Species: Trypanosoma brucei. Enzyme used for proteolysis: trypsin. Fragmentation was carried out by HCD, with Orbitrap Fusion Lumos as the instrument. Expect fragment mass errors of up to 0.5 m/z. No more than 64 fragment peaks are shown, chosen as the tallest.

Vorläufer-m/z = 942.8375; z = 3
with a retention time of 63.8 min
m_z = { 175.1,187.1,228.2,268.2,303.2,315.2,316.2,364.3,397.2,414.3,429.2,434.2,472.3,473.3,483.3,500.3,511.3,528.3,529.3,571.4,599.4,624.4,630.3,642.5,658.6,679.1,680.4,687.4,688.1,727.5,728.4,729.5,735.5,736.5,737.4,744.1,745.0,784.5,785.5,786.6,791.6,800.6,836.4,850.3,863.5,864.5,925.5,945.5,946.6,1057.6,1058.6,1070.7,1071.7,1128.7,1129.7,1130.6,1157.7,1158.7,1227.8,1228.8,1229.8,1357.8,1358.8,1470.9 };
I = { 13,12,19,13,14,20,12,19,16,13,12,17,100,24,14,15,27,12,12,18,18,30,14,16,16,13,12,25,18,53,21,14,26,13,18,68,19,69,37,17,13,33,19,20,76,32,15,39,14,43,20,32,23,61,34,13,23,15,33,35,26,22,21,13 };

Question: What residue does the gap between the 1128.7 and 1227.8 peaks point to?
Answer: The difference is 99.1, which corresponds to valine (V), residue mass 99.1.

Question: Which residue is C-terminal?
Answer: The residue is arginine (R).

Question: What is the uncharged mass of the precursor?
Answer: First m/z − 1.00728, then × 3: 2825.491 Da.

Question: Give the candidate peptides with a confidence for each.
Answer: GILTNHVQPPSDNLLVAIC(cam)GPPVMQR (0.99)

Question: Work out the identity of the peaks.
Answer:
- y1, 175.1
- y2, 303.2
- y3, 434.2
- y5, 630.3
- y6, 727.5
- y6++, 364.3
- y7, 784.5
- y9, 1057.6
- y10, 1128.7
- y11, 1227.8
- b7, 735.5
- b8, 863.5
- b13++, 687.4
- b14++, 744.1
- b15++, 800.6
- b16++, 850.3
- b15-H2O++, 791.6
- y6 iso1, 728.4
- b7 iso1, 736.5
- y7 iso1, 785.5
- b8 iso1, 864.5
- y9 iso1, 1058.6
- y10 iso1, 1129.7